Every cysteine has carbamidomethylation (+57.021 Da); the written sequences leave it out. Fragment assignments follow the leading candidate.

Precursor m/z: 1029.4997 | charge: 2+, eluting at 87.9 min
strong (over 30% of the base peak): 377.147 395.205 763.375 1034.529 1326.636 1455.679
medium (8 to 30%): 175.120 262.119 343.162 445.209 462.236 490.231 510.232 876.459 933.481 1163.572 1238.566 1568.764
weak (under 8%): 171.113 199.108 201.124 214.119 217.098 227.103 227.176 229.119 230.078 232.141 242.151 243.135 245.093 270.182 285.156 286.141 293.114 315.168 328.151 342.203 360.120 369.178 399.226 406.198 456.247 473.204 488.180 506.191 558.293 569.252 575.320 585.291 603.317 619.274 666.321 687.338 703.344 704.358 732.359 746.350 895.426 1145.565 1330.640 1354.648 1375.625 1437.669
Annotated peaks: 175.12 = y1 +R, 232.14 = y2 +G, 395.21 = y3 +Y, 510.23 = y4 +D, 666.32 = y6 +GV, 763.38 = y7 +P, 876.46 = y8 +L, 933.48 = y9 +G, 1034.53 = y10 +T, 1163.57 = y11 +E, 1326.64 = y12 +Y, 1455.68 = y13 +E, 1568.76 = y14 +L, 262.12 = b2 +FN, 377.15 = b3 +D, 490.23 = b4 +I, 603.32 = b5 +L, 732.36 = b6 +E, 895.43 = b7 +Y, 746.35 = y7-NH3, 1145.57 = y11-H2O, 1437.67 = y13-H2O, 245.09 = b2-NH3, 360.12 = b3-NH3, 473.20 = b4-NH3, 462.24 = a4, 575.32 = a5, 171.11 = internal GL, 201.12 = internal DI-CO, 227.18 = internal IL, 229.12 = internal DI, 230.08 = internal ND, 243.14 = internal LE, 293.11 = internal EY, 342.20 = internal DIL, 343.16 = internal NDI, 369.18 = internal PGVD, 406.20 = internal LEY, 456.25 = internal NDIL
Best match: FNDILEYETGLPGVDYGR
Chance of being right: 99%
Explained intensity: 86%
Cleavages seen: 15 of 17
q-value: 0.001
Observed mass: 2056.985 Da
Specificity: one end was not made by the enzyme

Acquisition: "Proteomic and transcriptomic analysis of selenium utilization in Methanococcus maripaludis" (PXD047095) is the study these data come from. The sample is from Methanococcus maripaludis. Recorded for this sample: strain: JJ (DSM 2067); genome: CP026606; material: cells; medium: McSe medium. Digestion enzyme: trypsin. Note that the data were acquired on Q Exactive with HCD fragmentation.